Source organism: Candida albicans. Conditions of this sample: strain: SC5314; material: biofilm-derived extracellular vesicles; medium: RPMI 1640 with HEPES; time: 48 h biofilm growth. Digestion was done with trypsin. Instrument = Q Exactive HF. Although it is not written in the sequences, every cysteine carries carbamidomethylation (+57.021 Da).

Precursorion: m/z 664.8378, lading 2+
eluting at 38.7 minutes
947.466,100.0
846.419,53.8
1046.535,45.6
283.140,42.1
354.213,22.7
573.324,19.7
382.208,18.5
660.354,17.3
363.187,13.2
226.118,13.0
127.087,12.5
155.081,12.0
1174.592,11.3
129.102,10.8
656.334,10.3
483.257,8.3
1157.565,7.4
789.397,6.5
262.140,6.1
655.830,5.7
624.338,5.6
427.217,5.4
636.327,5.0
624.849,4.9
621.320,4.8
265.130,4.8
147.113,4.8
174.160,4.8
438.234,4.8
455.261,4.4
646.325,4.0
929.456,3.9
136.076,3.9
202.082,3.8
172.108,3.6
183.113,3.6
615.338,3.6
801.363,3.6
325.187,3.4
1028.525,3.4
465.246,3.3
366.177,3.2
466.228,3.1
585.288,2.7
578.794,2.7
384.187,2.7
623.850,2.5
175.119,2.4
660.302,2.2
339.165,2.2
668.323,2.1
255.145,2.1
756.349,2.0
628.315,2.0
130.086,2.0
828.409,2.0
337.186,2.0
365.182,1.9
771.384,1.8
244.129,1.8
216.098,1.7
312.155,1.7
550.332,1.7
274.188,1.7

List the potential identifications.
{"GPQVTGESPITDK": 0.99}

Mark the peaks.
127.087 = a2+, 129.102 = y1-H2O+, 130.086 = y1-NH3+, 147.113 = y1+, 155.081 = b2+, 226.118 = int(PQ), 244.129 = y2-H2O+, 255.145 = a3+, 262.140 = y2+, 265.130 = b3-H2O+, 283.140 = b3+, 325.187 = int(PQV), 354.213 = a4+, 363.187 = y3+, 365.182 = b4-NH3+, 382.208 = b4+, 427.217 = int(ESPI), 455.261 = a5+, 465.246 = b5-H2O+, 466.228 = b5-NH3+, 483.257 = b5+, 573.324 = y5+, 578.794 = y11-H2O++, 636.327 = y12++, 655.830 = prec-H2O++, 660.354 = y6+, 756.349 = b8+, 771.384 = y7-H2O+, 789.397 = y7+, 828.409 = y8-H2O+, 846.419 = y8+, 929.456 = y9-H2O+, 947.466 = y9+, 1028.525 = y10-H2O+, 1046.535 = y10+, 1157.565 = y11-NH3+, 1174.592 = y11+

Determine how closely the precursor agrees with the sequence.
The calculated value is m/z 664.8383, and the resulting error is -0.7 ppm.

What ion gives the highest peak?
The ion at m/z 947.466 is y9+, corresponding to the last 9 residues (TGESPITDK), charge 1+.

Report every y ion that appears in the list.
y1, y2, y3, y5, y6, y7, y8, y9, y10, y11 and y12.

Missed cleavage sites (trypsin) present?
There are none.